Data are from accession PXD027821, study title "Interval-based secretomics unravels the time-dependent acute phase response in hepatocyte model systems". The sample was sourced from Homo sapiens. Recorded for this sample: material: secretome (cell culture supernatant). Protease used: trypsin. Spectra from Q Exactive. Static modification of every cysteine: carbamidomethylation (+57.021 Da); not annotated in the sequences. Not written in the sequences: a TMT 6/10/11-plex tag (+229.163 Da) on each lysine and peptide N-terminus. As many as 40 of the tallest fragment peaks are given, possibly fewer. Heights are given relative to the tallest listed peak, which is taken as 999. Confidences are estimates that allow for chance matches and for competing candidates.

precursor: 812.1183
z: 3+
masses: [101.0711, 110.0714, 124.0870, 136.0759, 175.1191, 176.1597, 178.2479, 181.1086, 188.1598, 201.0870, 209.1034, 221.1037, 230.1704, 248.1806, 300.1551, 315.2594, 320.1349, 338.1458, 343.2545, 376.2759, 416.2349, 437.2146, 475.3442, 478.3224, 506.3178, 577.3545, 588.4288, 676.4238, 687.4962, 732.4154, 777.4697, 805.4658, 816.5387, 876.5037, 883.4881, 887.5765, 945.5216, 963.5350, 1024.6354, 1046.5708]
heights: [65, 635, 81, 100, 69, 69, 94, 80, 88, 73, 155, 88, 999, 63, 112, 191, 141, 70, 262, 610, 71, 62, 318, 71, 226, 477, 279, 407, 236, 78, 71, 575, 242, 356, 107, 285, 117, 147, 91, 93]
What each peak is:
  376.2759 y1+ +K
  475.3442 y2+ +V
  588.4288 y3+ +L
  687.4962 y4+ +V
  816.5387 y5+ +E
  887.5765 y6+ +A
  1024.6354 y7+ +H
  343.2545 b1+ +I
  506.3178 b2+ +Y
  577.3545 b3+ +A
  676.4238 b4+ +V
  805.4658 b5+ +E
  876.5037 b6+ +A
  963.5350 b7+ +S
  945.5216 b7-H2O+
  315.2594 a1+
  478.3224 a2+
  777.4697 a5+
  181.1086 HA-CO internal
  201.0870 EA internal
  209.1034 HA internal
  300.1551 AVE internal
  320.1349 HAE-H2O internal
  338.1458 HAE internal
  437.2146 HAEV internal
  101.0711 imm(Q)
  110.0714 imm(H)
  136.0759 imm(Y)
  230.1704 intact tag
Suggested sequence: IYAVEASTM[+15.9949]AQHAEVLVK
Certainty: high, 99%
Chemical formula: C103[13C]8H182N24[15N]2O32S | Theoretical neutral mass: 2433.3343 Da | Explained intensity: 89% | Bond coverage: 14 of 17 | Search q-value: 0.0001 | Species: Homo sapiens | Order not shown by the fragments: T8-Q11